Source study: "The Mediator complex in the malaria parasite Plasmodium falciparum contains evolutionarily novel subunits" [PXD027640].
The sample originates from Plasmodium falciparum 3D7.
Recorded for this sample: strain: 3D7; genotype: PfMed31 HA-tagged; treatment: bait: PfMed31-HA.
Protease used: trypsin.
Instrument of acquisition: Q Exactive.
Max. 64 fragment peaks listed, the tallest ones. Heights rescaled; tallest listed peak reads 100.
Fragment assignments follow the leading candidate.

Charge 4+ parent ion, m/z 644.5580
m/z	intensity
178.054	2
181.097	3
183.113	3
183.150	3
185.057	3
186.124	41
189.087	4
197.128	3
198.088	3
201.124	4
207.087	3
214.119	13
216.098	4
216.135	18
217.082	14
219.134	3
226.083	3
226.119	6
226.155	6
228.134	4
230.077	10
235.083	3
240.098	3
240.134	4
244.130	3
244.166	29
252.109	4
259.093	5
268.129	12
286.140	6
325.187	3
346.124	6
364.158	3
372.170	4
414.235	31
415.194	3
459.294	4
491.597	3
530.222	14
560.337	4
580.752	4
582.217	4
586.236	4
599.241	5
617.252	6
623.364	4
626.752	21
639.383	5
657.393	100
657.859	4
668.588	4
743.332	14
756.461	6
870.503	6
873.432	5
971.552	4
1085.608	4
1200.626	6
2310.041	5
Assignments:
ion	m/z
y2	244.166
y4	459.294
y5	560.337
y6	657.393
y7	756.461
y8	870.503
y9	971.552
y11	1200.626
y16++	873.432
b2	214.119
b7	743.332
b7++	372.170
y2-H2O	226.155
y6-H2O	639.383
b3-NH3	325.187
a2	186.124
int. TS	189.087
int. VP	197.128
int. NT-H2O	198.088
int. NT	216.098
int. SK	216.135
int. SE	217.082
int. ND	230.077
int. KD	244.130
int. EE	259.093
int. PTS-H2O	268.129
int. PTS	286.140
int. SEE	346.124
int. PTSK	414.235
int. KDGN	415.194
Match: NVKDGNDSSSEELDNTNVPTSKPK
Chance of being right: 0.99
Competing matches: nothing close
Molecular formula: C104H171N31O45
Mass error: -0.6 ppm
Intensity explained: 73%
Bonds covered: 11 of 23
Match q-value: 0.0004
Protein: Plasmodium RESA N-terminal domain-containing protein (PF3D7_0731300, Q8IBE9)
Location: 71-94
Taxon: Plasmodium falciparum
Precursor neutral mass: 2574.203 Da
Order not fixed by the main ion series: N1-V2, K3-D7, S9-L13, D14-N15, S21-K22, P23-K24